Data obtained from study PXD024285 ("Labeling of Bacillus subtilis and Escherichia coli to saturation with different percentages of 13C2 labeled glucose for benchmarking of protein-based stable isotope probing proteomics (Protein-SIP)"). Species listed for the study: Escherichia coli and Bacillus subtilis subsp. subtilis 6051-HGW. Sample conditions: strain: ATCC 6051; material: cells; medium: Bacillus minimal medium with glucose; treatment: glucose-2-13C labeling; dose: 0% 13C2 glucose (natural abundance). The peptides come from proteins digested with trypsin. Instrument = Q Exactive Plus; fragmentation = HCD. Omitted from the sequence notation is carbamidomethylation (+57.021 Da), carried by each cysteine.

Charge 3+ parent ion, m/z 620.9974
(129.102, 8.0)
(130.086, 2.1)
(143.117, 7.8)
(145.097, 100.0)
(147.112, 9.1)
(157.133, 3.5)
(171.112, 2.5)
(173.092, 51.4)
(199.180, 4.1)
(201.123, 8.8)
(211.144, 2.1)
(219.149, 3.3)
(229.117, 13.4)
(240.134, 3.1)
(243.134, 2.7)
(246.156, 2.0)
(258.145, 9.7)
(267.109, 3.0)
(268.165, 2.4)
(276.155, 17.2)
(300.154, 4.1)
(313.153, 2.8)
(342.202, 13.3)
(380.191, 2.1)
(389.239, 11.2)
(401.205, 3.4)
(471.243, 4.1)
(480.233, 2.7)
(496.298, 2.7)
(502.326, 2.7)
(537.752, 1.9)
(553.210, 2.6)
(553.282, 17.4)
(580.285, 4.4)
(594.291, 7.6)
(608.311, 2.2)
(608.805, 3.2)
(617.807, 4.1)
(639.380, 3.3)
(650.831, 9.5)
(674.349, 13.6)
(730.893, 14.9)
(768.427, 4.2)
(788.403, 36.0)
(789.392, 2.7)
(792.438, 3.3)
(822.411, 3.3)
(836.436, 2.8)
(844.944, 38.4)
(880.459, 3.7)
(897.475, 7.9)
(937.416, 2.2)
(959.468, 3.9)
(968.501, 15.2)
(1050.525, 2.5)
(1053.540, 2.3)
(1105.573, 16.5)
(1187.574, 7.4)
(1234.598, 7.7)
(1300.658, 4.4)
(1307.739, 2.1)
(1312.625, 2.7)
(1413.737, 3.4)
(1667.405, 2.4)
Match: TALDIIEHAEEHLIEK
Posterior probability: 0.99
Elemental formula: C82H133N21O28
Intensity explained: 81%
Cleavages seen: 15 of 15
Species: Bacillus subtilis
Order taken from the database: none
Fragment ions: a2 at 145.10, b2 at 173.09, y14++ at 844.94, y13++ at 788.40, y9++ at 553.28, y2 at 276.16, y9 at 1105.57, y8 at 968.50, y12++ at 730.89, y11++ at 674.35, internal LD at 229.12, internal LDI at 342.20, y3 at 389.24, y2-H2O at 258.15, y1 at 147.11, internal LD-CO at 201.12, y1-H2O at 129.10, y7 at 897.48, y10 at 1234.60, y6 at 768.43, internal ALD at 300.15, y10++ at 617.81, internal DIIE at 471.24, y15++ at 880.46, b4 at 401.21, y5 at 639.38, y10-H2O++ at 608.81, internal EH at 267.11, y14-NH3++ at 836.44, y4 at 502.33, internal IE at 243.13, b3-H2O at 268.17, internal IEH at 380.19, y1-NH3 at 130.09